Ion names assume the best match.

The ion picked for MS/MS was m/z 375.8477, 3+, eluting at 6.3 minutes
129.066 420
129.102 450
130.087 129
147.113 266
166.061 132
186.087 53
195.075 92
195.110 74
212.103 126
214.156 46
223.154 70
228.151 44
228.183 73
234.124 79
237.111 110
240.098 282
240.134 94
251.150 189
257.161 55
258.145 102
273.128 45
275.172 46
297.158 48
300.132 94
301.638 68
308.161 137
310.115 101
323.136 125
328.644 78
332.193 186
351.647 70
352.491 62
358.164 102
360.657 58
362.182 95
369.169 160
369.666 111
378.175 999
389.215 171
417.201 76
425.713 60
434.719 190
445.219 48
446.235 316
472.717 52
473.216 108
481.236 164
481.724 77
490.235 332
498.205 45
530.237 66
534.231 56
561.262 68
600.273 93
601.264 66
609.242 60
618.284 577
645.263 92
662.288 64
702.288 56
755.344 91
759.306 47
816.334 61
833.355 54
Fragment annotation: y1-H2O 129.10 | y1-NH3 130.09 | y1 147.11 | GQ internal 186.09 | y4 2+ 195.11 | IH-CO internal 223.15 | b2-H2O 240.10 | IH internal 251.15 | y2-H2O 257.16 | y2-NH3 258.15 | y2 275.17 | GGGQ internal 300.13 | HGD internal 310.12 | y3 332.19 | y8-NH3 2+ 369.67 | y8 2+ 378.18 | y4 389.22 | y9-H2O 2+ 425.71 | y9 2+ 434.72 | y5 446.24 | y6 561.26 | y7-H2O 600.27 | y7-NH3 601.26 | y7 618.28 | b6-H2O 662.29 | y8 755.34 | b9-H2O 833.36
Peptide matches:
#1 EQIHGDGGGQK [firm]
Modifications: none | Bonds covered: 9 of 10 | Protein: Jacalin-type lectin domain-containing protein (A0A3Q2GSZ5) | Position in protein: 156-166 | Organism: Equus caballus | Precursor neutral mass: 1124.521 Da | Cleavage: one end was not made by the enzyme | Order not fixed by the main ion series: E1-Q2

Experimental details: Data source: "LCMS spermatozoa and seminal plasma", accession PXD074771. Species: Equus caballus. Ejaculates separated into seminal plasma and sperm pellet; proteins digested and analysed by Vanquish nanoLC with Orbitrap Exploris 240 in DDA mode; Sequest HT search against horse UniProt proteome, 1% FDR. Sample conditions: material: seminal plasma. Proteolysis was carried out with trypsin. Fragmentation technique: HCD.